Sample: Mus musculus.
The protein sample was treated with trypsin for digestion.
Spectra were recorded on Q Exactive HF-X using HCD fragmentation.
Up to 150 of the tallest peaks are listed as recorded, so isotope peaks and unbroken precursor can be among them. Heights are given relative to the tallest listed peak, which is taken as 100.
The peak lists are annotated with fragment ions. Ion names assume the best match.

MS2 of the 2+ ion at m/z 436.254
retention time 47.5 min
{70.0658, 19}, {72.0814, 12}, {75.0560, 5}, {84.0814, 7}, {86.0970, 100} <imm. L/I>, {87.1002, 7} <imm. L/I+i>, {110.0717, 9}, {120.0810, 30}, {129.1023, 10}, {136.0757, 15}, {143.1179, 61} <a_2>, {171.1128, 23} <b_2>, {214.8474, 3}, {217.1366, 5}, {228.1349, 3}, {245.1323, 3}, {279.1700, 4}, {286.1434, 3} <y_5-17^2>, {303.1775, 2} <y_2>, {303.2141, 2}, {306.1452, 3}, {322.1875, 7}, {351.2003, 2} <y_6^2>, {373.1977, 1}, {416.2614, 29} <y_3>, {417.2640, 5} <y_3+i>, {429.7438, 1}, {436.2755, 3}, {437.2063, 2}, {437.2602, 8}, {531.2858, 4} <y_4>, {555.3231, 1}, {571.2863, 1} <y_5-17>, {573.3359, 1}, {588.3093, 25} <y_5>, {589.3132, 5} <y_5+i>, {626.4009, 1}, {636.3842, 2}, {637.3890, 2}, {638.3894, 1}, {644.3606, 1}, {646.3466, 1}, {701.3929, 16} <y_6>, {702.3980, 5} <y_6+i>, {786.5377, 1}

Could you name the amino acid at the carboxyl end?
Glutamine, written Q.

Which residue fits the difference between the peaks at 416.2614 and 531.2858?
For a gap of 115.0244, the match is aspartate (D), with residue mass 115.0269.

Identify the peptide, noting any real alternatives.
#1 GILGDLRQ (near certain, 99%)

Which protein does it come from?
Undifferentiated embryonic cell transcription factor 1 (Utf1, Q6J1H4), residues 332 to 339.

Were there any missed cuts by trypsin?
1 missed: after R7.

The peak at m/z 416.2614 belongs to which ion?
That's y_3 at m/z 416.2614, in other words the last 3 residues (LRQ), charge 1+.